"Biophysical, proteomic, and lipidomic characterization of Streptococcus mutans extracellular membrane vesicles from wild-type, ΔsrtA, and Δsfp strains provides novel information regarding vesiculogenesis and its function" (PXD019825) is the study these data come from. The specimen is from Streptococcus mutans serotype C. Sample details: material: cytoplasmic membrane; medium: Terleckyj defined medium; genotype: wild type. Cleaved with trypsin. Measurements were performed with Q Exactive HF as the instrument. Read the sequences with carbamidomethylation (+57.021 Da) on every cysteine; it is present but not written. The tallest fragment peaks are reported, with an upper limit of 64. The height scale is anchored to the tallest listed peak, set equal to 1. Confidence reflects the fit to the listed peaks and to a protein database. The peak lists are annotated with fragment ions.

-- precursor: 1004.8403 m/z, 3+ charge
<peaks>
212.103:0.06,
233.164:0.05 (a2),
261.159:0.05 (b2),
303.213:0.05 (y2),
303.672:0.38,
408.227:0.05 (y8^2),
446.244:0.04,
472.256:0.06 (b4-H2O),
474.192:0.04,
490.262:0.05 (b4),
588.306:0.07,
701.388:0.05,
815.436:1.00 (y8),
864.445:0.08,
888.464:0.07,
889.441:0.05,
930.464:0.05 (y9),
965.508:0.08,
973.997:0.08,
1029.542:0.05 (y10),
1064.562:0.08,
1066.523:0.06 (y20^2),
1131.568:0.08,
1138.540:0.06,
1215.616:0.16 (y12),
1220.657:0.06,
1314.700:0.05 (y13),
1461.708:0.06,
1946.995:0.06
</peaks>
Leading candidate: LFQTVEYWPQGTTFVSVVDPGVGSDRK
Posterior probability: 0.90
Modified residues: none
Molecular formula: C138H206N34O42
Bonds covered: 9 of 26
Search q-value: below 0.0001
Measured neutral mass: 3011.499 Da
Residues the ladder does not order: L1-F2, Q3-T4, V5-Y7, W8-F14, S16-V17, P20-D25, R26-K27